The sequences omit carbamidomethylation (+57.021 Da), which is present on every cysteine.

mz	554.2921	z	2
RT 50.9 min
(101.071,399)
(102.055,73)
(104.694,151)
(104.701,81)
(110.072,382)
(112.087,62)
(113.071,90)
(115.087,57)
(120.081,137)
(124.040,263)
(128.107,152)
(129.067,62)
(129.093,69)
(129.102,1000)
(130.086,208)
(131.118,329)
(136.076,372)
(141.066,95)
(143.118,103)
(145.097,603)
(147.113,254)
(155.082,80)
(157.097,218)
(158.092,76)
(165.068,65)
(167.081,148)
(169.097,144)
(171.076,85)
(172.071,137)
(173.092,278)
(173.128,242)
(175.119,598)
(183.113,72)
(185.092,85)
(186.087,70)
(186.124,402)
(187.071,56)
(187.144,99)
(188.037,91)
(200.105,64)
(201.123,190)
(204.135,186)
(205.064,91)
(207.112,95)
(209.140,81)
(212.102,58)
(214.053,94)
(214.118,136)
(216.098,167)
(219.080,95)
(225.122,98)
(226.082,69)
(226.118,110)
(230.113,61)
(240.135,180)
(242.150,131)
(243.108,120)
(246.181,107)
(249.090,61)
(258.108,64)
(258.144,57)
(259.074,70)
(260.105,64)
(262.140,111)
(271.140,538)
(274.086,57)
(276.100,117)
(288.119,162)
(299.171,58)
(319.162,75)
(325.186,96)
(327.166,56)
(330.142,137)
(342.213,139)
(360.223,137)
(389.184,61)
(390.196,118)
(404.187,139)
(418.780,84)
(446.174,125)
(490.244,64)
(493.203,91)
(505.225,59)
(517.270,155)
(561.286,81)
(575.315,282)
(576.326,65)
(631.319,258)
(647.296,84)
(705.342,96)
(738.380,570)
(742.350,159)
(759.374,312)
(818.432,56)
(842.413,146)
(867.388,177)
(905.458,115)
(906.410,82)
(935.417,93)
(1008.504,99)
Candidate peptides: {"VGNVYSQNVK": 0.99}
Modifications: none
Elemental formula: C48H78N14O16
Monoisotopic mass: 1106.5720 Da
Bonds covered: 8 of 9
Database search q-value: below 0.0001
Source protein: Coproporphyrinogen-III oxidase (hemN, A0ABR4RCJ9)
Position in protein: 366-375
Measured neutral mass: 1106.570 Da
Peak annotations:
147.113,y1
246.181,y2
360.223,y3
575.315,y5
738.380,y6
1008.504,y9
157.097,b2
271.140,b3
130.086,y1-NH3
342.213,y3-H2O
129.102,a2
330.142,internal SQN
493.203,internal YSQN
101.071,Q immonium
136.076,Y immonium
Likely also present: VTM[+15.9949]QNLNDR (2+, m/z 553.77): y1 175.119, b2 201.123, y3 404.187, y4 517.270, y5 631.319, y6 759.374, y7 906.410

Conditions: The origin of the sample is Bordetella bronchiseptica. Recorded for this sample: material: cells; medium: Stainer-Scholte medium. The proteins were cleaved with trypsin. The spectra were recorded on Q Exactive.